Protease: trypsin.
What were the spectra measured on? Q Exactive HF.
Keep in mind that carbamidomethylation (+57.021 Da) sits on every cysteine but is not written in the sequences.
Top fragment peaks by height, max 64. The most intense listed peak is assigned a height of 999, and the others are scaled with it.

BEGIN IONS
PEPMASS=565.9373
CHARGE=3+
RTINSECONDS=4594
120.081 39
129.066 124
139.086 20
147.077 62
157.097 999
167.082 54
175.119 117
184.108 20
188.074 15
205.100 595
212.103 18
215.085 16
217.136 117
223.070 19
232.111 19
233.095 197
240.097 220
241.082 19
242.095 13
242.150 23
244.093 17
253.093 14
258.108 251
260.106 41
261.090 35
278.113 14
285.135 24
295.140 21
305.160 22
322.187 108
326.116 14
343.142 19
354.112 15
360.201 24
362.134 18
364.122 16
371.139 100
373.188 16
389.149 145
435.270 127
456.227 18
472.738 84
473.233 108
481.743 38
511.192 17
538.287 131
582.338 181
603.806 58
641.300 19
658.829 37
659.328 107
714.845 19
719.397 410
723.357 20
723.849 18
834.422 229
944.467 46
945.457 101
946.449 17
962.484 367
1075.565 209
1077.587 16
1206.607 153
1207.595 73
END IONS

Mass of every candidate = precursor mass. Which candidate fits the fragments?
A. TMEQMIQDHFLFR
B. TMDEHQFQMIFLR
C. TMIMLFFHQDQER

A fits best.

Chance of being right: 99%
Assigned peaks: 175.119 y1; 322.187 y2; 435.270 y3; 582.338 y4; 719.397 y5; 360.201 y5^2; 834.422 y6; 962.484 y7; 481.743 y7^2; 1075.565 y8; 538.287 y8^2; 1206.607 y9; 603.806 y9^2; 233.095 b2; 362.134 b3; 305.160 y2-17; 944.467 y7-18; 945.457 y7-17; 472.738 y7-18^2; 473.233 y7-17^2; 658.829 y10-18^2; 659.328 y10-17^2; 723.357 y11-18^2; 723.849 y11-17^2; 215.085 b2-18; 205.100 a2; 232.111 internal-QM-28; 240.097 internal-EQ-18; 242.150 internal-IQ; 244.093 internal-QD; 253.093 internal-DH; 258.108 internal-EQ; 260.106 internal-QM; 261.090 internal-ME; 285.135 internal-HF; 371.139 internal-MEQ-18; 373.188 internal-QMI; 389.149 internal-MEQ; 120.081 imm. F